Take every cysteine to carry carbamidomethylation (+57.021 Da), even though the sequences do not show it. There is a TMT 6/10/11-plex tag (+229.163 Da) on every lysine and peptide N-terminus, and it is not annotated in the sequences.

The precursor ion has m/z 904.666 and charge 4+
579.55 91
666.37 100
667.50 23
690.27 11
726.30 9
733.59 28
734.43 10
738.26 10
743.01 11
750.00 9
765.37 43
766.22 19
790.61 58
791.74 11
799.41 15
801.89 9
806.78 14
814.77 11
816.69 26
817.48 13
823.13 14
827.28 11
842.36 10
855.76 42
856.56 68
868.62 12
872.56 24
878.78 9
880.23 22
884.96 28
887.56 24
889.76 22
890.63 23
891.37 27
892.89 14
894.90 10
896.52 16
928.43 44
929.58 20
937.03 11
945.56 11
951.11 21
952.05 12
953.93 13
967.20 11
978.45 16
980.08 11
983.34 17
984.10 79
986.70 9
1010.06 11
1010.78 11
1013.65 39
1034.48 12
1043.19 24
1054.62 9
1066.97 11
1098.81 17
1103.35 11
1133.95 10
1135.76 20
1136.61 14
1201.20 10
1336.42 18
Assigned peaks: 579.55 (y5), 666.37 (y6 +S), 765.37 (y7 +V), 928.43 (y8 +Y), 1010.06 (y19(2+)), 1043.19 (b17(2+)), 1135.76 (b19(2+) +QG), 1201.20 (b20(2+) +M), 880.23 (parent-H3PO4(4+)), 667.50 (y6 isotope), 766.22 (y7 isotope), 929.58 (y8 isotope)
Peptide call: AMT[Phospho]PEQEETASLLSSVTQGMESAYVSPSGYR
Match confidence: toss-up
Could also be: AMTPEQEETAS[Phospho]LLSSVTQGMESAYVSPSGYR - long shot; AMTPEQEET[Phospho]ASLLSSVTQGMESAYVSPSGYR - long shot
The fragments leave the site open.
From protein: Rab GTPase-binding effector protein 1 (Rabep1, O35551) | Precursor neutral mass: 3614.635 Da

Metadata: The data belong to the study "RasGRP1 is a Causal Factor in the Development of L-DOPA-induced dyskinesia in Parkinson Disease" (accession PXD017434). Organism: Mus musculus. The study asks how striatal RasGRP1 contributes to L-DOPA-induced dyskinesia in a 6-hydroxydopamine lesioned mouse model of Parkinson disease. Striatum from wild type and RasGRP1 knockout mice treated with L-DOPA was analysed by TMT-labelled phosphoproteomics, with both genotypes multiplexed in each plex. Sample conditions: material: striatum; treatment: L-DOPA; extract: phosphopeptide enrichment (Fe-NTA). Digest: trypsin. Instrument and fragmentation method: Orbitrap Fusion, CID. Low-resolution MS/MS; allow 0.5 m/z on fragment masses.